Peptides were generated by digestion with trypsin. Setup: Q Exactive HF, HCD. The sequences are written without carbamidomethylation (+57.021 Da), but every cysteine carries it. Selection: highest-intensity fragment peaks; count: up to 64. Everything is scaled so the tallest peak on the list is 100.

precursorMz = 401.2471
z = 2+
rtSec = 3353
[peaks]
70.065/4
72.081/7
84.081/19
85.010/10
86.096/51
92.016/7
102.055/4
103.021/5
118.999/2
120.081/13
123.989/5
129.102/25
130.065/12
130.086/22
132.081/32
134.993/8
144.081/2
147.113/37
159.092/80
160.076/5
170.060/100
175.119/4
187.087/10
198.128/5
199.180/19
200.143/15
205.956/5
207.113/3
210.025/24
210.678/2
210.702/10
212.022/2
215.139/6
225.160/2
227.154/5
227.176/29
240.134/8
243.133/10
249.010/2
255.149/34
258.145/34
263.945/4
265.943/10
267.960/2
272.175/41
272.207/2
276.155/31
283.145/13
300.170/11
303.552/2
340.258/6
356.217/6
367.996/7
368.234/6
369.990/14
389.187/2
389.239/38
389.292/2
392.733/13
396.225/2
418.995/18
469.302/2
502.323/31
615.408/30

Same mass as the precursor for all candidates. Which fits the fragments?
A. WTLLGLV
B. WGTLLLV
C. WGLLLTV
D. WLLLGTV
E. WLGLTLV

Option: D; peptide: WLLLGTV. Matched ions (b and y): 1 for A, 1 for B, 1 for C, 5 for D and 3 for E.

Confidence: probable, 90%
Fragment annotation: 159.092 imm W, 86.096 imm L/I, 272.175 a(2), 389.239 y(4), 258.145 y(3)-H2O, 502.323 y(5), 276.155 y(3), 615.408 y(6), 392.733 p-NH3++, 300.170 b(2), 72.081 imm V, 340.258 LLL internal